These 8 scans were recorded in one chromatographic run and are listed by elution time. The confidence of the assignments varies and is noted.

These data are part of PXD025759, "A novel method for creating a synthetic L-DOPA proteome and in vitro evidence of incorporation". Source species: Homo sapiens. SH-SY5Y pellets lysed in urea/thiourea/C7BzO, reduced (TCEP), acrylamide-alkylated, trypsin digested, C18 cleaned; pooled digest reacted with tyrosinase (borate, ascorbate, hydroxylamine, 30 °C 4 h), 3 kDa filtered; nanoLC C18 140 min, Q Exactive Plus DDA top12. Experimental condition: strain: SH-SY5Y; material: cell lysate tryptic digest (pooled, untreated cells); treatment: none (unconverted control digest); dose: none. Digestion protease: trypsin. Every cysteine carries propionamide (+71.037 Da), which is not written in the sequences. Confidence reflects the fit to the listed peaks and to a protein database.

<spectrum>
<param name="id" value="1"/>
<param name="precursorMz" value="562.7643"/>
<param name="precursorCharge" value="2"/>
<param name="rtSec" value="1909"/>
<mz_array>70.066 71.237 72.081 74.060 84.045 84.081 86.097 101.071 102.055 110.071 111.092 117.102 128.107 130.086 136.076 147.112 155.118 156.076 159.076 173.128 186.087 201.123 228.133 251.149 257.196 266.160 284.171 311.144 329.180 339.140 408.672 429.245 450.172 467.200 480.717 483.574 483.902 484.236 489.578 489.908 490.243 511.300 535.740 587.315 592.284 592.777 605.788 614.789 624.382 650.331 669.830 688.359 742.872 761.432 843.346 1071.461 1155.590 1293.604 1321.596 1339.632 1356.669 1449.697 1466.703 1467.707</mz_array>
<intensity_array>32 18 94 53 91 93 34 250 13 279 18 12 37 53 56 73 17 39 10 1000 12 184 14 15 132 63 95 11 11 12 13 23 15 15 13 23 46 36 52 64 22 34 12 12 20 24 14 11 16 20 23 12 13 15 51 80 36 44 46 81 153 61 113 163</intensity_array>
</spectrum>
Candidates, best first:
  ASYDTSAPNAK	fairly high
Fragment ions: 70.066 [P immonium] | 74.060 [T immonium] | 84.081 [K-NH3 immonium] | 130.086 [y1-NH3+] | 136.076 [Y immonium] | 147.112 [y1+] | 159.076 [b2+] | 201.123 [y2-NH3+] | 429.245 [y4+] | 587.315 [y6+] | 688.359 [y7+]
Another precursor seems to contribute: TVQGSGHQEHINIHK/3 at m/z 562.29, with 284.171 [y2+] | 329.180 [b3+] | 511.300 [y4+] | 624.382 [y5+] | 1356.669 [y12+]

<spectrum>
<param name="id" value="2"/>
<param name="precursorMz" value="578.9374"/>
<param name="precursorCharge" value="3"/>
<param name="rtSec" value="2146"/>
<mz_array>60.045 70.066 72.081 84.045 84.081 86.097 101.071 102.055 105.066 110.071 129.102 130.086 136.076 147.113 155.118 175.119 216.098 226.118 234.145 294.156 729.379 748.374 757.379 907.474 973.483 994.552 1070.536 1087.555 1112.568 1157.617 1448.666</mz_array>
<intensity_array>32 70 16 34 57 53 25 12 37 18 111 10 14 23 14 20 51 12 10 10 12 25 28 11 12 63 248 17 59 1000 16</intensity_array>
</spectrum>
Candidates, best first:
  SQAPCANKDEADLSSK	fairly high
Fragment ions: 60.045 [a1+] | 70.066 [P immonium] | 84.045 [E-H2O immonium] | 84.081 [K-NH3 immonium] | 86.097 [L/I immonium] | 101.071 [Q immonium] | 102.055 [E immonium] | 129.102 [y1-H2O+] | 130.086 [y1-NH3+] | 147.113 [y1+] | 216.098 [b2+] | 234.145 [y2+] | 1448.666 [y13+]

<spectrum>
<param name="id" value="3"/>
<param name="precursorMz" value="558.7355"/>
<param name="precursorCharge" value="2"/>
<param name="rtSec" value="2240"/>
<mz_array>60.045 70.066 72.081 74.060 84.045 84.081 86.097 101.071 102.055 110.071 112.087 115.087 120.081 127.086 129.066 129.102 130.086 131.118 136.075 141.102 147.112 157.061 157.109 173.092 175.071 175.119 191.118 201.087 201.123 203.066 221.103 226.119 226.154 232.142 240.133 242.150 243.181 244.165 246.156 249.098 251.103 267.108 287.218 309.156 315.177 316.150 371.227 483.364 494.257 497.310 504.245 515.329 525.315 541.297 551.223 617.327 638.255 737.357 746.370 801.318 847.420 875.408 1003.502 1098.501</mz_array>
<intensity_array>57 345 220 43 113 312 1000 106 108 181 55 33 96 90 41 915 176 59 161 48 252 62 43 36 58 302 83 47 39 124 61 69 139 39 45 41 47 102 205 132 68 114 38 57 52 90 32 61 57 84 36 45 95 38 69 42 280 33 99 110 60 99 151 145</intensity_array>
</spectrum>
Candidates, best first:
  SDLYSSCDR	high
Fragment ions: 60.045 [a1+] | 86.097 [L/I immonium] | 112.087 [R-NH3 immonium] | 136.075 [Y immonium] | 157.109 [y1-H2O+] | 175.071 [a2+] | 175.119 [y1+] | 203.066 [b2+] | 267.108 [y4-H2O++] | 316.150 [b3+] | 551.223 [y4+] | 638.255 [y5+] | 801.318 [y6+]
Another precursor seems to contribute: LKEELEEAR/2 at m/z 558.80, with 246.156 [y2+] | 371.227 [b3+] | 617.327 [y5+] | 746.370 [y6+] | 875.408 [y7+] | 1003.502 [y8+]

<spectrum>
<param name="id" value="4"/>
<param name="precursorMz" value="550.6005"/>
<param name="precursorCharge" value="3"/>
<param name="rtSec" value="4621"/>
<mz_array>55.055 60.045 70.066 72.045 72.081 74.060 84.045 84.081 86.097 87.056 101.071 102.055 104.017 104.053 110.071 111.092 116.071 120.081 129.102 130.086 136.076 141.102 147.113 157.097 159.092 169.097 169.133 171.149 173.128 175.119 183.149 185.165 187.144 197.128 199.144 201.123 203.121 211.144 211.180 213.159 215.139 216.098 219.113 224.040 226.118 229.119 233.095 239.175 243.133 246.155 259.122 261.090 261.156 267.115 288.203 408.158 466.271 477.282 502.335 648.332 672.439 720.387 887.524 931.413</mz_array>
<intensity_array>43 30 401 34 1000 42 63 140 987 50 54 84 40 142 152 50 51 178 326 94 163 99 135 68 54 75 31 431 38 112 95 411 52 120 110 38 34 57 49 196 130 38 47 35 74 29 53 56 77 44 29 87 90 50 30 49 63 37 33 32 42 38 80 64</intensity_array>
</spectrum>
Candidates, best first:
  VVMEFLHECMVNK	fairly high
Fragment ions: 72.081 [V immonium] | 74.060 [y1++] | 84.045 [E-H2O immonium] | 84.081 [K-NH3 immonium] | 86.097 [L/I immonium] | 87.056 [N immonium] | 102.055 [E immonium] | 104.053 [M immonium] | 110.071 [H immonium] | 120.081 [F immonium] | 129.102 [y1-H2O+] | 130.086 [y1-NH3+] | 147.113 [y1+] | 171.149 [a2+] | 199.144 [b2+] | 233.095 [int. ME-CO] | 261.090 [int. ME] | 261.156 [y2+] | 408.158 [int. MEF] | 931.413 [y7+]

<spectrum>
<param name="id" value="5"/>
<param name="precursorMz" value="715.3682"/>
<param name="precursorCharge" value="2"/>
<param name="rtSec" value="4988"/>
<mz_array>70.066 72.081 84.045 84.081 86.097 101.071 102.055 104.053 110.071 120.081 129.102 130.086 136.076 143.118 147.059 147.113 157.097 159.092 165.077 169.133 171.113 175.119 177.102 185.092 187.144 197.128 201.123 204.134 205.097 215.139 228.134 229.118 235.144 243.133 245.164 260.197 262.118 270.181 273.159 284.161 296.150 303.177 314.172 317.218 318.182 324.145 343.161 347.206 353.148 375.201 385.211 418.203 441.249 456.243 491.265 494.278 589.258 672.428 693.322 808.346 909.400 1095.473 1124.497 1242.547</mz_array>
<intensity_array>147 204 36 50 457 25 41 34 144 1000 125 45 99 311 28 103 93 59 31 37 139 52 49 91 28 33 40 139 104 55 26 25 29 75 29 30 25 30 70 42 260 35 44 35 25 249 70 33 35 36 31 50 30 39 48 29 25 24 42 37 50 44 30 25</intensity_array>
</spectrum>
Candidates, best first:
  SPVTTLLECMHK	fairly high
Fragment ions: 70.066 [P immonium] | 72.081 [V immonium] | 84.045 [E-H2O immonium] | 84.081 [K-NH3 immonium] | 86.097 [L/I immonium] | 102.055 [E immonium] | 104.053 [M immonium] | 110.071 [H immonium] | 129.102 [y1-H2O+] | 130.086 [y1-NH3+] | 147.113 [y1+] | 157.097 [a2+] | 185.092 [b2+] | 284.161 [b3+] | 385.211 [b4+] | 589.258 [y4+]
Another precursor seems to contribute: GIFGFTDSDCIGK/2 at m/z 715.84, with 171.113 [b2+] | 204.134 [y2+] | 317.218 [y3+] | 318.182 [b3+] | 375.201 [b4+] | 491.265 [y4+] | 693.322 [y6+] | 808.346 [y7+] | 909.400 [y8+]

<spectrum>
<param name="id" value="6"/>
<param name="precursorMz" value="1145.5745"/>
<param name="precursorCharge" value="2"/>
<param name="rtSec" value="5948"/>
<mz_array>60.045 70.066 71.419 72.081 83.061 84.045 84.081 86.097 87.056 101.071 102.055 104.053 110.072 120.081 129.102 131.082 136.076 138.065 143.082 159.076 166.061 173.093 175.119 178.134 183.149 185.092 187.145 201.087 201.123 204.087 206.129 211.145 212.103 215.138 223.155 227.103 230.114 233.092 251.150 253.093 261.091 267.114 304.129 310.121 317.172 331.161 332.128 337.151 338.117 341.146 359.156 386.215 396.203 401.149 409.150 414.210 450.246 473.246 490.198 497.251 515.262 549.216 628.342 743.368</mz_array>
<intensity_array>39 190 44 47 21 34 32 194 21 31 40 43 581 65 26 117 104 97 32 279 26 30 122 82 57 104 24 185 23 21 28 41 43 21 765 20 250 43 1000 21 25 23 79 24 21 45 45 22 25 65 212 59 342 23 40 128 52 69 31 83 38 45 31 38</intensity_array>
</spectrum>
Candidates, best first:
  HLYTLDGGDIINALCFSPNR	fairly high
Fragment ions: 60.045 [S immonium] | 70.066 [P immonium] | 86.097 [L/I immonium] | 87.056 [N immonium] | 110.072 [H immonium] | 120.081 [F immonium] | 136.076 [Y immonium] | 175.119 [y1+] | 185.092 [int. SP] | 187.145 [int. TL-CO] | 212.103 [int. PN] | 215.138 [int. TL] | 223.155 [a2+] | 251.150 [b2+] | 386.215 [y3+] | 396.203 [b3-H2O+] | 414.210 [b3+] | 473.246 [y4+] | 497.251 [b4-H2O+] | 515.262 [b4+] | 628.342 [b5+] | 743.368 [b6+]

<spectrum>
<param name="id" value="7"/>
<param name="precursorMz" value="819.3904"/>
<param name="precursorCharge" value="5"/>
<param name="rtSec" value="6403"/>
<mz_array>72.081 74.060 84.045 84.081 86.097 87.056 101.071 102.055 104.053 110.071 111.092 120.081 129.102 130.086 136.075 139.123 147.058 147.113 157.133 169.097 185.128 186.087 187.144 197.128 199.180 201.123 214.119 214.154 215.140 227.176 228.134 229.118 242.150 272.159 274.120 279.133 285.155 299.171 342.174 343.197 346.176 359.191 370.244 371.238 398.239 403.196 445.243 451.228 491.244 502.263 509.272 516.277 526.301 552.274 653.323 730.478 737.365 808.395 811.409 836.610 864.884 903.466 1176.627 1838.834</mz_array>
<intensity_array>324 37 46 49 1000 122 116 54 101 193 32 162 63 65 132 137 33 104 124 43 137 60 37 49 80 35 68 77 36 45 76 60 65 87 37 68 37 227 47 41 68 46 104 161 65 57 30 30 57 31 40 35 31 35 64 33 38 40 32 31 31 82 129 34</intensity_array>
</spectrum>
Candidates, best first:
  LANVQLLDTDGGFVHSDGAISCHDMFDFLHLTGGGYAK	low
Fragment ions: 72.081 [V immonium] | 74.060 [y1++] | 84.045 [Q-NH3 immonium] | 84.081 [K-NH3 immonium] | 86.097 [L/I immonium] | 87.056 [N immonium] | 101.071 [Q immonium] | 104.053 [M immonium] | 110.071 [H immonium] | 120.081 [F immonium] | 129.102 [y1-H2O+] | 130.086 [y1-NH3+] | 136.075 [Y immonium] | 147.113 [y1+] | 157.133 [a2+] | 185.128 [b2+] | 186.087 [int. AN] | 187.144 [int. LT-CO] | 197.128 [int. LT-H2O] | 199.180 [int. LL-CO] | 201.123 [y2-NH3+] | 214.119 [int. NV] | 214.154 [int. QL-CO] | 215.140 [int. LT] | 227.176 [int. LL] | 228.134 [int. VQ] | 229.118 [int. LD] | 242.150 [int. QL] | 272.159 [int. AIS] | 285.155 [int. ANV] | 299.171 [b3+] | 342.174 [int. NVQ] | 370.244 [a4+] | 398.239 [b4+] | 509.272 [b5-NH3+] | 526.301 [b5+] | 552.274 [y6+] | 653.323 [y7+] | 903.466 [y9+]

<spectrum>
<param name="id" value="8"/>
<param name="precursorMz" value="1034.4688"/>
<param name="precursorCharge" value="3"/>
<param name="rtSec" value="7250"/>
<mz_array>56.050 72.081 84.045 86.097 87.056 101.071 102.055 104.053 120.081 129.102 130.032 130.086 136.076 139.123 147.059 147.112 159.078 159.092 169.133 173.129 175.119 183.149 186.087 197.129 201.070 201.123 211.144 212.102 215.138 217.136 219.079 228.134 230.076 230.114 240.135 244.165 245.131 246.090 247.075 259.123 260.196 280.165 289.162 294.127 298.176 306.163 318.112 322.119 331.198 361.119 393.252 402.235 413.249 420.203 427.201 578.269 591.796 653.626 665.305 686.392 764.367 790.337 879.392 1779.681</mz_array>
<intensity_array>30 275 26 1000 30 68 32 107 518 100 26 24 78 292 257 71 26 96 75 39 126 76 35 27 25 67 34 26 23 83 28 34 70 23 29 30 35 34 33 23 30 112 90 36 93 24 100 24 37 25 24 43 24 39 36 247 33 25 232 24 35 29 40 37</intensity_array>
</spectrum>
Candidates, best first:
  LMSANASDLPLSIECFMNDVDVSGTMNR	fairly high
Fragment ions: 72.081 [V immonium] | 84.045 [E-H2O immonium] | 86.097 [L/I immonium] | 87.056 [N immonium] | 102.055 [E immonium] | 104.053 [M immonium] | 120.081 [F immonium] | 159.078 [int. SA] | 173.129 [int. LS-CO] | 175.119 [y1+] | 183.149 [int. LP-CO] | 186.087 [int. AN] | 201.070 [int. MS-H2O] | 201.123 [int. LS] | 211.144 [int. LP] | 217.136 [a2+] | 219.079 [int. MS] | 230.076 [int. ND] | 245.131 [b2+] | 246.090 [int. MN] | 280.165 [int. PLS-H2O] | 289.162 [y2+] | 294.127 [int. CF-CO] | 298.176 [int. PLS] | 322.119 [int. CF] | 361.119 [int. MND] | 420.203 [y3+] | 578.269 [y5+] | 665.305 [y6+] | 764.367 [y7+] | 790.337 [b8+] | 879.392 [y8+]